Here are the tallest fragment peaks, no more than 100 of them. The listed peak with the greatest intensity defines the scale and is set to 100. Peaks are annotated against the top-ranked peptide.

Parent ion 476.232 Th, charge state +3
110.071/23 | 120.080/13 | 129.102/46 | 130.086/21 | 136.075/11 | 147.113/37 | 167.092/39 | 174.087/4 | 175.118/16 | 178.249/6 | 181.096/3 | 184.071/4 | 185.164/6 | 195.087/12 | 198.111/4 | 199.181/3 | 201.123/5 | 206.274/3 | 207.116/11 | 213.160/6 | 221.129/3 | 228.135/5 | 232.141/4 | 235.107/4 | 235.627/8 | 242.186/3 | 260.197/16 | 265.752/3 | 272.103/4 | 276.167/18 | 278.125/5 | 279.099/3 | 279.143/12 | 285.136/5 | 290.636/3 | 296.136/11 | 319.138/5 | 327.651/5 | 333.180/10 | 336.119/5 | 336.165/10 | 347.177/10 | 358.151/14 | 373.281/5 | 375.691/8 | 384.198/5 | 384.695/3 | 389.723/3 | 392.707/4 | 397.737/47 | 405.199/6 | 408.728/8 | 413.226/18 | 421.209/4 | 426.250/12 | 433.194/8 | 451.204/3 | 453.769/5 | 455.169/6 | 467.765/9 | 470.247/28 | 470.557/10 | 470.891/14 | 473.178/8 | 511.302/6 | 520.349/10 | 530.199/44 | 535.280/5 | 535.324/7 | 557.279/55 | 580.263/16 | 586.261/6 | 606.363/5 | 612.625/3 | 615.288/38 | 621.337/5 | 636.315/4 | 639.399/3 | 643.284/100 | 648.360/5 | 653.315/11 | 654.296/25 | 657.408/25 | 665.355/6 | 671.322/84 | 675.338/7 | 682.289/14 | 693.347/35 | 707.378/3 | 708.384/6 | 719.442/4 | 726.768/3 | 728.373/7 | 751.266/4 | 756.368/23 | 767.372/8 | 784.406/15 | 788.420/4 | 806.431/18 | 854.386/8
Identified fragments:
175.118	y(1) +R
276.167	y(2) +T
413.226	y(3) +H
207.116	y(3)++
470.247	y(4) +G
235.627	y(4)++
557.279	y(5) +S
279.143	y(5)++
671.322	y(6) +N
336.165	y(6)++
784.406	y(7) +L
392.707	y(7)++
358.151	b(2) +H[+57.0215]Y
473.178	b(3) +D
530.199	b(4) +G
643.284	b(5) +L
756.368	b(6) +L
198.111	y(3)-H2O++
653.315	y(6)-H2O
654.296	y(6)-NH3
327.651	y(6)-NH3++
455.169	b(3)-H2O
167.092	a(1)
615.288	a(5)
728.373	a(6)
470.557	precursor-NH3+++
195.087	int(GH)
228.135	int(LN)
278.125	int(GHT-H2O)
279.099	int(YD)
296.136	int(GHT)
336.119	int(YDG)
110.071	Imm-H
136.075	Imm-Y
470.891	precursor-NH3+++ isotope
Best candidate: H[+57.0215]YDGLLNSGHTR - 75% / [+57.0215]-HYDGLLNSGHTR - 15%
The peaks do not settle the modification site.
Precursor neutral mass: 1425.674 Da

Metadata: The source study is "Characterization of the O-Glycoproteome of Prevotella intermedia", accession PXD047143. The sample analysed here came from Prevotella intermedia ATCC 25611 = DSM 20706. Conditions of this sample: strain: ATCC 25611. Enzyme: trypsin. The mass spectrometer used for acquisition was Orbitrap Fusion Lumos.